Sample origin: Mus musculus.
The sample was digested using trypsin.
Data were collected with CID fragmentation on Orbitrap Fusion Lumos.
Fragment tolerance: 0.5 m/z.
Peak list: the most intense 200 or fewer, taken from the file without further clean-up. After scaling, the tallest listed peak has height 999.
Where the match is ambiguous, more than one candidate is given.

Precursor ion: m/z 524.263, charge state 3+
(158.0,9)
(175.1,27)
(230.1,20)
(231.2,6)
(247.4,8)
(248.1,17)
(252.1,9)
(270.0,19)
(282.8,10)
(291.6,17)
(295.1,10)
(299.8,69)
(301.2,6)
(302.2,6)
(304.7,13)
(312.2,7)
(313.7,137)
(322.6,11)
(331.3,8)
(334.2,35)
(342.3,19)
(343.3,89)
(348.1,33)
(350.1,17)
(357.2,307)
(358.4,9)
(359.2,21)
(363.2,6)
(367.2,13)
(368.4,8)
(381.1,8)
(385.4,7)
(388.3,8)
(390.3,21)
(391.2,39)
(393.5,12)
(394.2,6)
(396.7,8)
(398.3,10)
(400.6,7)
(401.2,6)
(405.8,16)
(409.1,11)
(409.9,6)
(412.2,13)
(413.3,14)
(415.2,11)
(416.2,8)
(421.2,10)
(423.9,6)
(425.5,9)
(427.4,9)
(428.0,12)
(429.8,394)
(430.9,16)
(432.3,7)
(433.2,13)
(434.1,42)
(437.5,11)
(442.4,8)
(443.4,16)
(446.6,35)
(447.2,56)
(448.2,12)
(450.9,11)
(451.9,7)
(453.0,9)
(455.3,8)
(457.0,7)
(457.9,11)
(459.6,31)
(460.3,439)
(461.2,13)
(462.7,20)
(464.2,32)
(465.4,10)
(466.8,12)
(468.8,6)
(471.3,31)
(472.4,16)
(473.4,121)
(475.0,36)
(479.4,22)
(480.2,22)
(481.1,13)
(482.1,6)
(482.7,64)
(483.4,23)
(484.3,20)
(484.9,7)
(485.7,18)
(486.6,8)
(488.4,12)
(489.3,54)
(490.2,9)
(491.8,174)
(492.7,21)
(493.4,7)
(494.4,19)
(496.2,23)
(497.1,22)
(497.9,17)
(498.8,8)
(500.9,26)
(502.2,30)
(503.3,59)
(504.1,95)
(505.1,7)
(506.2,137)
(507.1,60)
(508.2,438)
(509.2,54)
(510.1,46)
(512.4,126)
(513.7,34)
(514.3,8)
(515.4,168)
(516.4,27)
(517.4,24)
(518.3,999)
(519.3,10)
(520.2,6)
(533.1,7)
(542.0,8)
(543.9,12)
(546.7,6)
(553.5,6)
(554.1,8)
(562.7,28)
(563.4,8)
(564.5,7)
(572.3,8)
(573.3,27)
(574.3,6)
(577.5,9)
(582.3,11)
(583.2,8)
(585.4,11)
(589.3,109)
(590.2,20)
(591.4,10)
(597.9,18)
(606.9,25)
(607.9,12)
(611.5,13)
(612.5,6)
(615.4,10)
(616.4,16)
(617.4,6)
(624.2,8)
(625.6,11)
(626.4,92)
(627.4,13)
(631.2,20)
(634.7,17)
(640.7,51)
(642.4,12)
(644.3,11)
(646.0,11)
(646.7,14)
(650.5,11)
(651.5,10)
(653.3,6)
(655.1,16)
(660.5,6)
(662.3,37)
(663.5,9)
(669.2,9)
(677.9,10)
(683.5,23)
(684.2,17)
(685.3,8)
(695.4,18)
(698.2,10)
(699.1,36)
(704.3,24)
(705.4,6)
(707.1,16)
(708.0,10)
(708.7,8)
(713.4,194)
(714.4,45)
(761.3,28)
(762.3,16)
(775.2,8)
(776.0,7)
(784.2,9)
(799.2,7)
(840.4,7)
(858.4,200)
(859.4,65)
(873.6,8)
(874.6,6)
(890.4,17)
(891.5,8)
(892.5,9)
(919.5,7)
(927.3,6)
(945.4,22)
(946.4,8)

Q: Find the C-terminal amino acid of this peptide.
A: R = arginine.

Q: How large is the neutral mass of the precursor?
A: It is 1569.767 Da, since (m/z − 1.00728) × 3 gives that value.

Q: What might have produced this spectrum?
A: (tmt)-TGTHSPGDAAGSQR, near certain, 99%

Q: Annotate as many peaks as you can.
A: 175.1 = y1; 313.7 = b4++; 357.2 = b5++; 390.3 = y3; 429.8 = y9++; 447.2 = y4; 448.2 = y4 isotope; 471.3 = b3-H2O; 473.4 = y10++; 489.3 = b3; 490.2 = b3 isotope; 491.8 = b8++; 562.7 = b10++; 589.3 = y6; 590.2 = y6 isotope; 626.4 = b4; 627.4 = b4 isotope; 704.3 = y7; 705.4 = y7 isotope; 713.4 = b5; 714.4 = b5 isotope; 761.3 = y8; 762.3 = y8 isotope; 858.4 = y9; 859.4 = y9 isotope; 945.4 = y10; 946.4 = y10 isotope